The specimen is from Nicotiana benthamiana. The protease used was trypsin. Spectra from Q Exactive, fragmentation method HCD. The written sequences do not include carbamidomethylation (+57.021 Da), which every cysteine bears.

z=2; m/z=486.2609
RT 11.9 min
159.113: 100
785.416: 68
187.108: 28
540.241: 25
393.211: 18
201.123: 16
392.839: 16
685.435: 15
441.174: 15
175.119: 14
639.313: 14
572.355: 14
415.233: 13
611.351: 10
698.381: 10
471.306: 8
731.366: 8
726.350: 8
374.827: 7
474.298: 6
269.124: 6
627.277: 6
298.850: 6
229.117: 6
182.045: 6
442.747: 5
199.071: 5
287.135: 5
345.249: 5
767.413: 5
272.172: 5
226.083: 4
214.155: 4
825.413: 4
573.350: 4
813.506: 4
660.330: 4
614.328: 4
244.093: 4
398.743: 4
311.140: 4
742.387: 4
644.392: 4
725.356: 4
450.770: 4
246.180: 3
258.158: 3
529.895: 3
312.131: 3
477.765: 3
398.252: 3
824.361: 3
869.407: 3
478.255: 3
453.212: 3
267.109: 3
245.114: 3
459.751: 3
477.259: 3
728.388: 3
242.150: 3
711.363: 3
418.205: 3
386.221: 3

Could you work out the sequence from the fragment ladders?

The neutral mass of the precursor (m/z 486.2609, 2+) is 970.507 Da.

From the C-terminus, the y series, with water plus one proton (19.018) as its origin:
y2 246.180: +227.162 = a gap (could be K + V, in either order)
y3 345.249: +99.069 = V
y4 474.298: +129.049 = E
y5 611.351: +137.053 = H
y6 698.381: +87.030 = S
y7 785.416: +87.035 = S
Going from the last y ion to the whole peptide (MH+): 186.10 = a gap (could be W, or S + V, in either order)

b series, N-terminal end first, starting from the mass of a proton (1.007):
b2 187.108: +186.101 = a gap (could be S + V, in either order)
b ion 627.277: +440.169 = an unresolved gap
b ion 726.350: +99.073 = V
b ion 825.413: +99.063 = V
Between the last b ion and the whole peptide (MH+ - H2O): 128.09 = K

Result: [186.101]SSHEVVK, incomplete where a mass is shown.

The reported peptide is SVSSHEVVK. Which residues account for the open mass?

- SV: calculated 186.100, observed 186.101
Peptide mass: 970.508 Da (calculated).

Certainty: very high
Fragment ions: a2 at 159.113 | b2 at 187.108 | internal-EV-CO at 201.123 | internal-EV at 229.117 | y2 at 246.180 | internal-HE at 267.109 | internal-SSH at 312.131 | y3 at 345.249 | y7++ at 393.211 | internal-SSHE at 441.174 | y8++ at 442.747 | internal-SHEV at 453.212 | y4 at 474.298 | prec-H2O++ at 477.259 | prec-H2O++ isotope at 477.765 | y5 at 611.351 | b6 at 627.277 | y6 at 698.381 | b7 at 726.350 | y7-H2O at 767.413 | y7 at 785.416 | b8 at 825.413